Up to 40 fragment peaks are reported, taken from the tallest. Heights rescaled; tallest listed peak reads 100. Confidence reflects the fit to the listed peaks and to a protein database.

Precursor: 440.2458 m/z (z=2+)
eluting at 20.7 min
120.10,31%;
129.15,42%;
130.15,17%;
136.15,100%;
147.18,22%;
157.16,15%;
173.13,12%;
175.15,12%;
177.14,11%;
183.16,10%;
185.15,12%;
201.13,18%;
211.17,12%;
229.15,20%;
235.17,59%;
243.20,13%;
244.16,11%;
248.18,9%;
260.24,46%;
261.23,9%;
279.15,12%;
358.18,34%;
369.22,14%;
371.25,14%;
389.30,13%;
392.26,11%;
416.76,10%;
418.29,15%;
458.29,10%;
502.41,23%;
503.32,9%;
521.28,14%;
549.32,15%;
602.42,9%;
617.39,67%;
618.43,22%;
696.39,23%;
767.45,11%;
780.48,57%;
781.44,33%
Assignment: VYDLELK
How sure: very high
Chemical formula: C41H66N8O13
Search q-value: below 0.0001
Source protein: PilT protein domain protein (Nmar_1054, A9A4H2)
Residues: 398-404
Species: Nitrosopumilus maritimus
Measured neutral mass: 878.477 Da
Peaks accounted for: 129.15: y(1)-18 | 136.15: immonium Y | 147.18: y(1) | 235.17: a(2) | 243.20: y(2)-17 | 260.24: y(2) | 371.25: y(3)-18 | 389.30: y(3) | 502.41: y(4) | 503.32: y(4) isotope | 602.42: b(5)-18 | 617.39: y(5) | 618.43: y(5) isotope | 780.48: y(6) | 781.44: y(6) isotope

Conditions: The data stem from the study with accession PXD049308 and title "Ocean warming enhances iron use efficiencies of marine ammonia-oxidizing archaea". Sample organism: Nitrosopumilus maritimus SCM1. Experimental condition: strain: SCM1; material: whole cells; medium: trace metal clean medium with 1 mM ammonia. The peptides result from digestion with trypsin. The data come from Orbitrap Fusion. Low-resolution MS/MS; allow 0.5 m/z on fragment masses.